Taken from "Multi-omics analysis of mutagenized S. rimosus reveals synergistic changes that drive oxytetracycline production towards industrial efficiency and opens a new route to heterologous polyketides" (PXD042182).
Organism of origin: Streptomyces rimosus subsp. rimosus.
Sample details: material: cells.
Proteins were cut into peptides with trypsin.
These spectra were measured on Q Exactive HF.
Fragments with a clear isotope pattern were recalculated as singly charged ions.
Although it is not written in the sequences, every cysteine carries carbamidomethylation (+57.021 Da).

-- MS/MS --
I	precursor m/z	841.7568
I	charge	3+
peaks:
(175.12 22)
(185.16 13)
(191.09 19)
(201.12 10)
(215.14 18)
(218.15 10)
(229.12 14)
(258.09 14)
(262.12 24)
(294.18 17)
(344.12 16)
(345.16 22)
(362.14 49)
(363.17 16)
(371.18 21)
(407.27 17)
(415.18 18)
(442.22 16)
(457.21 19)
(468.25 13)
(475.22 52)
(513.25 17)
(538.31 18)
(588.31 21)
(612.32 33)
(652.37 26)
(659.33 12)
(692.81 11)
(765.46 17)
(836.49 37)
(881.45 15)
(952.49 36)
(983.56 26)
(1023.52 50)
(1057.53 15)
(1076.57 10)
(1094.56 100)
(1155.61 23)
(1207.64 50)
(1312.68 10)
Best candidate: GVPCIAAVEQDASGNAFALALSYAK (prob. 0.90)
Theoretical neutral mass: 2522.2475 Da | Precursor mass error: +0.4 ppm | Share of listed intensity explained: 30% | Bond coverage: 7 of 24 | Species: Streptomyces rimosus | Neutral mass: 2522.249 Da | Residues whose order the peaks leave open: G1-A12, S13-A16, A20-L21, S22-Y23, A24-K25
Fragment matches:
- y2 +AK, 218.15
- y4 +SY, 468.25
- y6 +AL, 652.37
- y7 +L, 765.46
- y8 +A, 836.49
- y9 +F, 983.56
- y13, 1312.68
- y2-NH3, 201.12
- y12-H2O, 1207.64
- int CIA, 345.16
- int PCIA, 442.22
- int PCIAA, 513.25
- int PCIAAV, 612.32